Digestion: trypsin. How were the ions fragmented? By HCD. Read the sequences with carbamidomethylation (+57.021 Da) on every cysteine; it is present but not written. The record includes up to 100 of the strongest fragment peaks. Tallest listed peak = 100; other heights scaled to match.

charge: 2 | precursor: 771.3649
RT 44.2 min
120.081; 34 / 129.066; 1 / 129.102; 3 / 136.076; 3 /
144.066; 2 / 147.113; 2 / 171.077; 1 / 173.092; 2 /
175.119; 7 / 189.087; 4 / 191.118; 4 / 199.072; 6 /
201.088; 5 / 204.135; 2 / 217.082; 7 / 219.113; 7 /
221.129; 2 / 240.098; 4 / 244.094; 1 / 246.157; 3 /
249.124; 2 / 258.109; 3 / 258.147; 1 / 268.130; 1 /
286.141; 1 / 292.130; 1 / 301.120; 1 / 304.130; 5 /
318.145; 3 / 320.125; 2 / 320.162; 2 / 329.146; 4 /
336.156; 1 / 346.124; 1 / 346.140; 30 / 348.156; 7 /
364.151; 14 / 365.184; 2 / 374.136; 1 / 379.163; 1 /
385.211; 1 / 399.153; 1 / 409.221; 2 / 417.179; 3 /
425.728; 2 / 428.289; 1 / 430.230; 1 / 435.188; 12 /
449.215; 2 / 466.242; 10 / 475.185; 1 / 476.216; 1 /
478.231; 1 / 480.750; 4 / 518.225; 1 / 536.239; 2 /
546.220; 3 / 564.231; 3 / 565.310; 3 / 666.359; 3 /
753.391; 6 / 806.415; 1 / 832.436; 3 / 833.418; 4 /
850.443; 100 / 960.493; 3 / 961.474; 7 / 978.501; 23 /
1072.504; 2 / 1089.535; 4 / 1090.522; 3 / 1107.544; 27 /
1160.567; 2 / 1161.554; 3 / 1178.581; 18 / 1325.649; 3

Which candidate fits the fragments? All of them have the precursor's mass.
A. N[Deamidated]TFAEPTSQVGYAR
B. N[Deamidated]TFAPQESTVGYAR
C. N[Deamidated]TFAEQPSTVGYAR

C
How many b and y ions does each candidate match? 13 for A, 13 for B and 17 for C.

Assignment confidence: 0.99
Peak annotations: immonium F 120.081; immonium Y 136.076; internal AE-CO 173.092; y1 175.119; a2 189.087; internal FA-CO 191.118; b2-H2O 199.072; internal AE 201.088; b2 217.082; internal FA 219.113; internal TF-CO 221.129; internal EQ-H2O 240.098; y2 246.157; internal TF 249.124; internal EQ 258.109; internal TVG 258.147; internal PST-H2O 268.130; internal PST 286.141; internal GYA 292.130; internal TFA 320.162; internal AEQ 329.146; a3 336.156; b3-H2O 346.140; internal FAE 348.156; b3 364.151; internal PSTV 385.211; y3 409.221; b4-H2O 417.179; y8++ 425.728; b4 435.188; y4-NH3 449.215; y4 466.242; internal FAEQ 476.216; y9-H2O++ 480.750; a5 536.239; b5-H2O 546.220; b5 564.231; y5 565.310; y6 666.359; y7 753.391; y8-H2O 832.436; y8-NH3 833.418; y8 850.443; y9-H2O 960.493; y9-NH3 961.474; y9 978.501; y10-H2O 1089.535; y10-NH3 1090.522; y10 1107.544; y11-H2O 1160.567; y11-NH3 1161.554; y11 1178.581; y12 1325.649